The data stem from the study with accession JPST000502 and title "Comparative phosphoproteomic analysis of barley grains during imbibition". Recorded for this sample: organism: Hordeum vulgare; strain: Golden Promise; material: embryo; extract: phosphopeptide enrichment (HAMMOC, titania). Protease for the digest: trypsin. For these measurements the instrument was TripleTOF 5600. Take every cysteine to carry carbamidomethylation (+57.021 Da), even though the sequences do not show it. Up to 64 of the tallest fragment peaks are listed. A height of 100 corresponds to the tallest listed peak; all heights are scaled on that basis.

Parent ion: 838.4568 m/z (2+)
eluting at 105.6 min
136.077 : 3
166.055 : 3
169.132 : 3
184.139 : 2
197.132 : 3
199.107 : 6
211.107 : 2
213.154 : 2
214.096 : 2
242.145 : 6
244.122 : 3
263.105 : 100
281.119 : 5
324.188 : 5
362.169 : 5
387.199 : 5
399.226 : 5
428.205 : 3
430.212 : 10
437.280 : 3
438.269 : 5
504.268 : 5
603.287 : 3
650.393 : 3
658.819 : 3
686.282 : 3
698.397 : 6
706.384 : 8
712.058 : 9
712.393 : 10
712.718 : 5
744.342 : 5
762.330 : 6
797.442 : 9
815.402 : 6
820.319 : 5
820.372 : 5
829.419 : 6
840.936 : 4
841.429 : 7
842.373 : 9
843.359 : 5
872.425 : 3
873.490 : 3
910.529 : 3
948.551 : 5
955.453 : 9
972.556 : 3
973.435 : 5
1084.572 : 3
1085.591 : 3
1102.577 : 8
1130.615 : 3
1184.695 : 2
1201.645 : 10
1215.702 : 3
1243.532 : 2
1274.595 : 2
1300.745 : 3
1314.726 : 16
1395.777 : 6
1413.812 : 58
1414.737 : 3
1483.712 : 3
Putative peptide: VLVTGAAGQIGYALVP(ox)M
Conf.: tentative
Other possibilities: VLVTGAAGQIGYALVPM(ox) - speculative
The peaks do not settle the modification site.
Measured neutral mass: 1674.899 Da
Peaks accounted for, assuming the first:
y2 263.105
b15 1413.812
b14 1314.726
b13 1201.645
b9 797.442
internal QI 242.145
b15-H2O 1395.777
y3 362.169
imm. Y 136.077
b10 910.529
b12 1130.615